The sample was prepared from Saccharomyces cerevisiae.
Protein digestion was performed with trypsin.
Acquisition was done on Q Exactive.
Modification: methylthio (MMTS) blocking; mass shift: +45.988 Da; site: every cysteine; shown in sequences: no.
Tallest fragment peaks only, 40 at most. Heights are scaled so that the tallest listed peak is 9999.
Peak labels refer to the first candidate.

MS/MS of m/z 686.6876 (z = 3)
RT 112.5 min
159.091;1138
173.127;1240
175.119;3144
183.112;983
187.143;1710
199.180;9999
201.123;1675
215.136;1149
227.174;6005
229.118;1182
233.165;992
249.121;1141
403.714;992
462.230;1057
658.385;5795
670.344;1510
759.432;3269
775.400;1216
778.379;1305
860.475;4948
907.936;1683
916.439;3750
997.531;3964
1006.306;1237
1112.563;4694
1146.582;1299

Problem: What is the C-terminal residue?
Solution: Arginine (R).

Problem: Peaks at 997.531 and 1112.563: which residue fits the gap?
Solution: Delta = 115.032; match: aspartate (D) (residue mass 115.027).

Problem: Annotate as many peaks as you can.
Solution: 175.119 (y1), 187.143 (int TI-CO), 199.180 (a2), 201.123 (int LD-CO), 215.136 (int TI), 227.174 (b2), 229.118 (int LD), 658.385 (y6), 670.344 (y12^2+), 759.432 (y7), 778.379 (y14^2+), 860.475 (y8), 907.936 (y16-NH3^2+), 916.439 (y16^2+), 997.531 (y9), 1112.563 (y10)

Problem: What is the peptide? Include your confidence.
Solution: ILFETDNLDHTTPATITR
How sure: high

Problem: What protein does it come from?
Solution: Dynein heavy chain, cytoplasmic (DYN1, P36022), residues 2192 to 2209.

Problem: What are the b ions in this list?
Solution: b2.